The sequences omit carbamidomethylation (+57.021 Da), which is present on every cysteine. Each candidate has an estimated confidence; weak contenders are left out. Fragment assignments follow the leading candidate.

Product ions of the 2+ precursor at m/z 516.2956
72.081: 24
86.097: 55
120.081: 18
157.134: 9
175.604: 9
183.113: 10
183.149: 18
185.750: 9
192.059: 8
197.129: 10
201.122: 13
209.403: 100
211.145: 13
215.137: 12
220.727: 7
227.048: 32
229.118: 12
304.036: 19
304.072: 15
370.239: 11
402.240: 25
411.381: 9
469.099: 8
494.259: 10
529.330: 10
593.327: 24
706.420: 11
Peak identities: 72.081 V immonium; 86.097 L/I immonium; 201.122 a2; 229.118 b2; 370.239 y7-64^2+; 402.240 y7^2+; 494.259 y4; 529.330 y5-64; 593.327 y5; 706.420 y6
Best candidate: IDPLVSLM[+15.9949]K
Estimated confidence: confident
Modifications: oxidation on M8; Molecular formula: C46H82N10O14S; Share of listed intensity explained: 39%; Measured neutral mass: 1030.577 Da; Order not shown by the fragments: I1-D2, S6-K9

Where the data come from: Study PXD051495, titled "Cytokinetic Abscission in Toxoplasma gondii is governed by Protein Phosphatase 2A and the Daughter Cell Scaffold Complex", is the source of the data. Source organism: Toxoplasma gondii. Parasite lysates immunoprecipitated with anti-Ty or anti-myc on protein A beads; iST kit (IP) or urea/trypsin in-solution digestion (input); nanoLC C18 90 min gradient, Q Exactive HF, data-dependent HCD. Proteolysis was carried out with trypsin. Recorded on Q Exactive HF.